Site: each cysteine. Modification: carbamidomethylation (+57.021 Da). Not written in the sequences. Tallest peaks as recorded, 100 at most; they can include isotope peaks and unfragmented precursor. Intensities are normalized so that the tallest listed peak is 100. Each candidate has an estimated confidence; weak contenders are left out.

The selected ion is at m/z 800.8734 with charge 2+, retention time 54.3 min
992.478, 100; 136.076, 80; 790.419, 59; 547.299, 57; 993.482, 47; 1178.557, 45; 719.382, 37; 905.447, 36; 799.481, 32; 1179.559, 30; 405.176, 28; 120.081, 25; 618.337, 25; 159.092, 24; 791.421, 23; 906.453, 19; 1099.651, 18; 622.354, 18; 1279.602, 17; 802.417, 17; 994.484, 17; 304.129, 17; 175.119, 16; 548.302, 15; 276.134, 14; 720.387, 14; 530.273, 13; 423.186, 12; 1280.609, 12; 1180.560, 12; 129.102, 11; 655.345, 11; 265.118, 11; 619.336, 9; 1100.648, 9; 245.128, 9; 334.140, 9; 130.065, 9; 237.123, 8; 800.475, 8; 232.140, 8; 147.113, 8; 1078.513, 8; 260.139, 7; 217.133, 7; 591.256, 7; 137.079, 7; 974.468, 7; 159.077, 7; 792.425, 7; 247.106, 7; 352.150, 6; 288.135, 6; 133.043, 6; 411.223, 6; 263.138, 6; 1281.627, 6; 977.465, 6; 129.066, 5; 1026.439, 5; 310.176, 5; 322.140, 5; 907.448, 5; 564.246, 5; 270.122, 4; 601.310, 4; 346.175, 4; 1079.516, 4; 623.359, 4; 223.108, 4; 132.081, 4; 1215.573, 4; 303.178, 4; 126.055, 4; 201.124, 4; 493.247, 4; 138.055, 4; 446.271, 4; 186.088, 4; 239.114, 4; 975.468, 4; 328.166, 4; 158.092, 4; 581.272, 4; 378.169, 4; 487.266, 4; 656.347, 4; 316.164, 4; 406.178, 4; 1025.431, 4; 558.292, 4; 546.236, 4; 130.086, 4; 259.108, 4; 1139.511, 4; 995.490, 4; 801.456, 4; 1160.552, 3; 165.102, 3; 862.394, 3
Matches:
- ASYTWSDATAPFAGR, probability 0.99
PTMs: none; Chemical formula: C72H101N19O23; Calculated monoisotopic mass: 1599.7318 Da; Error: +0.3 ppm; Cleavages seen: 12 of 14; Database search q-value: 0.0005; Neutral mass: 1599.732 Da; Peptide ends: one end was not made by the enzyme; Order not fixed by the main ion series: A1-S2, P11-F12
Ion assignments: 120.08 = immonium F; 129.07 = AG internal; 136.08 = immonium Y; 137.08 = immonium Y+i; 158.09 = y1-NH3; 159.08 = b2; 159.09 = immonium W; 175.12 = y1; 217.13 = PF-CO internal; 232.14 = y2; 237.12 = YT-CO internal; 245.13 = PF internal; 247.11 = YT-H2O internal; 260.14 = TW-CO internal; 265.12 = YT internal; 270.12 = TW-H2O internal; 276.13 = FAG internal; 288.14 = TW internal; 303.18 = y3; 304.13 = b3-H2O; 316.16 = APF internal; 322.14 = b3; 334.14 = SYT-H2O internal; 352.15 = SYT internal; 405.18 = b4-H2O; 406.18 = b4-H2O+i; 423.19 = b4; 530.27 = y5-NH3; 547.30 = y5; 548.30 = y5+i; 581.27 = y11-NH3(2+); 591.26 = b5-H2O; 601.31 = y6-NH3; 618.34 = y6; 619.34 = y6+i; 719.38 = y7; 720.39 = y7+i; 790.42 = y8; 791.42 = y8+i; 792.43 = y8+2i; 905.45 = y9; 906.45 = y9+i; 907.45 = y9+2i; 974.47 = y10-H2O; 975.47 = y10-H2O+i; 992.48 = y10; 993.48 = y10+i; 994.48 = y10+2i; 995.49 = y10+3i; 1160.55 = y11-H2O; 1178.56 = y11; 1179.56 = y11+i; 1180.56 = y11+2i; 1279.60 = y12; 1280.61 = y12+i

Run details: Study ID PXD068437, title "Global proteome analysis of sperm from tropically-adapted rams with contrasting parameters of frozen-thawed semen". The sample was prepared from Ovis aries. Digestion was done with trypsin. Instrument: Q Exactive Plus.